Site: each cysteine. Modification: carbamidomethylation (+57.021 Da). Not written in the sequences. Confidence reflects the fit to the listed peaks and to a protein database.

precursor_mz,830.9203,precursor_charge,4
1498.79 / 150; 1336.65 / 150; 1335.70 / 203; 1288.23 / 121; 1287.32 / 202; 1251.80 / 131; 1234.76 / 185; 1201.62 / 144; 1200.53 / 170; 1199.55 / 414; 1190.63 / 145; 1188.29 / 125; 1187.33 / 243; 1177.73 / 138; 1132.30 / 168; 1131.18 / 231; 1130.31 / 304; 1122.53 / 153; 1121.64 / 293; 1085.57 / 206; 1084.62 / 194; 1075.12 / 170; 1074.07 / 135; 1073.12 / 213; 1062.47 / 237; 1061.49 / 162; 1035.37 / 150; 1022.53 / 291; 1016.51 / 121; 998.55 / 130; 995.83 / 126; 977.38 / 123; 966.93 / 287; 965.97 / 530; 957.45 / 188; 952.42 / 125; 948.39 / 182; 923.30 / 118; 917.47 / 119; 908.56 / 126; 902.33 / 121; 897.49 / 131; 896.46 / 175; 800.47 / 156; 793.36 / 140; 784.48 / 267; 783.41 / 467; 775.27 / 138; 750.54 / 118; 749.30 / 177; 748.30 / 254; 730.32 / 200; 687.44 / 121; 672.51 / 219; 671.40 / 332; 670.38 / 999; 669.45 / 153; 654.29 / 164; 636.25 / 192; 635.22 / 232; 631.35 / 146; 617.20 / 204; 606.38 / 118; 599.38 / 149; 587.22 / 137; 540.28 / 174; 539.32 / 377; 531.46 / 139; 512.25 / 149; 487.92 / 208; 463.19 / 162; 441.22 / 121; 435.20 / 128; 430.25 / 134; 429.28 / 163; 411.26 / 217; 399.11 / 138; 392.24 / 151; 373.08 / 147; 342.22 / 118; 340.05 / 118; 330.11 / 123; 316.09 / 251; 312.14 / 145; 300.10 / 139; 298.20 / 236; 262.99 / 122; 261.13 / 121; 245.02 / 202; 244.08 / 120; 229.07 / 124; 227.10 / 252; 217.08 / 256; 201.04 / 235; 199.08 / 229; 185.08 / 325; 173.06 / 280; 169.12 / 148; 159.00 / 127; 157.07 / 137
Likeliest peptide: TAFDEAIAELDTLSEESYK(+8.01)DSTLIMQLLR(+10.01) (99%)
Molecular formula: C132[13C]12H232N28[15N]6O52S; Bonds covered: 22 of 28; Source protein: 14-3-3 protein zeta/delta (YWHAZ, P63104); Position in protein: 194-222; Taxon: Homo sapiens; Measured neutral mass: 3319.652 Da; Order taken from the database: T1-A2, F3-D4, E5-A6, S14-E16, S21-T22
Labelled peaks:
- b2, 173.06
- y1, 185.08
- y2, 298.20
- y6²⁺, 392.24
- y3, 411.26
- b4, 435.20
- y4, 539.32
- y4 iso1, 540.28
- b6-H2O, 617.20
- b6, 635.22
- y5, 670.38
- y5 iso1, 671.40
- b7-H2O or b14-H2O²⁺, 730.32
- b7, 748.30
- y6, 783.41
- y6 iso1, 784.48
- y13²⁺, 793.36
- y7, 896.46
- b9, 948.39
- y16²⁺, 965.97
- y17²⁺, 1022.53
- b10 or b19²⁺, 1061.49
- y18²⁺, 1073.12
- y9, 1084.62
- y19²⁺, 1130.31
- y20²⁺, 1187.33
- y10, 1199.55
- y10 iso1, 1200.53
- y21²⁺, 1251.80
- y22²⁺, 1287.32
- y11, 1335.70
- y11 iso1, 1336.65
- y12, 1498.79

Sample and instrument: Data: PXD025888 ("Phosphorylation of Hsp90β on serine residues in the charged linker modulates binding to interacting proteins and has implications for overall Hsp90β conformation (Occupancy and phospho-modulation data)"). Organism of origin: Homo sapiens. The mass spectrometer used for acquisition was Orbitrap Fusion. Fragments were measured at unit resolution, so match them within 0.5 m/z.